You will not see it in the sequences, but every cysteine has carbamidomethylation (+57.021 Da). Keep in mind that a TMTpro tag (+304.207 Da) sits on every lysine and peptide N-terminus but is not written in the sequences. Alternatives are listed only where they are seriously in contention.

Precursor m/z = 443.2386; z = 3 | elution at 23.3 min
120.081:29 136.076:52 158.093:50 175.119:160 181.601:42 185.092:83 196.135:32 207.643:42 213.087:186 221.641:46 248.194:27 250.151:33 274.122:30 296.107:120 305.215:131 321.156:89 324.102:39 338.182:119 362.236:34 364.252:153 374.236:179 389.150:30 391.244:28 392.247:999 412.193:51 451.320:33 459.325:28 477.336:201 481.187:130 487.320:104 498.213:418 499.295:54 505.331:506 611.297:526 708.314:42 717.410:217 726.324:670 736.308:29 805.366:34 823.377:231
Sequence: SLPDICYR, 99%
Modifications: only the fixed ones
Theoretical neutral mass: 1326.6927 Da
Precursor error: +1.0 ppm
Share of listed intensity explained: 89%
Bond coverage: 7 of 7
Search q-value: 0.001
Protein: CCHC-type zinc finger nucleic acid binding protein (Cnbp, P53996)
Protein positions: 49-56
Observed mass: 1326.694 Da
Specificity: one end was not made by the enzyme
Order not fixed by the main ion series: none
Assignments:
- 136.076: imm(Y)
- 158.093: y1-NH3
- 175.119: y1
- 185.092: internal PD-CO
- 213.087: internal PD
- 274.122: internal IC
- 296.107: internal CY-CO
- 305.215: intact tag
- 321.156: y2-NH3
- 324.102: internal CY
- 338.182: y2
- 364.252: a1
- 389.150: internal DIC
- 392.247: b1
- 412.193: y6 2+
- 477.336: a2
- 481.187: y3-NH3
- 487.320: b2-H2O
- 498.213: y3
- 505.331: b2
- 611.297: y4
- 708.314: y5-H2O
- 717.410: b4
- 726.324: y5
- 805.366: y6-H2O
- 823.377: y6

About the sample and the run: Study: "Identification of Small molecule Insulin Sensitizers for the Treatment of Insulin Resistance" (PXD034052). The sample material stems from Mus musculus. Protein digestion was performed with trypsin. The measurements used Orbitrap Eclipse as the mass spectrometer and HCD for fragmentation.